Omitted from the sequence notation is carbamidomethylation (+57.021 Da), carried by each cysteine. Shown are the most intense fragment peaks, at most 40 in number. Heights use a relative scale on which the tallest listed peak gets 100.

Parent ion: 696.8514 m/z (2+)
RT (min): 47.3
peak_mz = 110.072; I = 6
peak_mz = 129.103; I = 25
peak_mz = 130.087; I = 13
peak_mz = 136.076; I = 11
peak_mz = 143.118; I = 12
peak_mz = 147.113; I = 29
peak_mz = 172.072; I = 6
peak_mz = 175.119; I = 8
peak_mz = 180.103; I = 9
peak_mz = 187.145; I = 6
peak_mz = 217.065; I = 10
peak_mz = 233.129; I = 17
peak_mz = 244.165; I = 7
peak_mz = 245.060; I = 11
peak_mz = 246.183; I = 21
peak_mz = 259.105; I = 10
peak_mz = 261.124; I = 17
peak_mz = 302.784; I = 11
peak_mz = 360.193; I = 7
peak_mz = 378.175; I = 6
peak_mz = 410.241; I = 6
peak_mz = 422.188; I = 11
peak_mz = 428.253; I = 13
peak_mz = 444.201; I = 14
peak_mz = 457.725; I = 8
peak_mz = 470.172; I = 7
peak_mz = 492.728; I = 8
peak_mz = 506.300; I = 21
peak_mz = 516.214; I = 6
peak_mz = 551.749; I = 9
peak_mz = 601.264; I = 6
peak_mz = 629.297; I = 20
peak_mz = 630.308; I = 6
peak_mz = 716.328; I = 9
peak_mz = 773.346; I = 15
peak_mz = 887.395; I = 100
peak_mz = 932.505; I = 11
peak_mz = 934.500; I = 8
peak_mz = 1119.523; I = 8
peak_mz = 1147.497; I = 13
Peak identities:
147.113 y1
246.183 y2
506.300 y4
934.500 y9
245.060 b2
516.214 b5
629.297 b6
716.328 b7
773.346 b8
887.395 b9
1147.497 b11
129.103 y1-18
130.087 y1-17
217.065 a2
1119.523 a11
172.072 internal GN
233.129 internal PY-28
259.105 internal SGN
261.124 internal PY
360.193 internal PYV
136.076 imm(Y)
Proposed sequence: M[+15.9949]D[-18.0106]ITGLSGNPYVK, probability 80%; M[+15.9949]DIT[-18.0106]GLSGNPYVK, probability 5%
Too few site-determining ions to place the modification firmly.

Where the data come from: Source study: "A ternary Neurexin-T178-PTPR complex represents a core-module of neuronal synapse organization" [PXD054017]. The study covers Mus musculus and Rattus norvegicus. Digestion of the proteins employed trypsin. Fragmentation by HCD.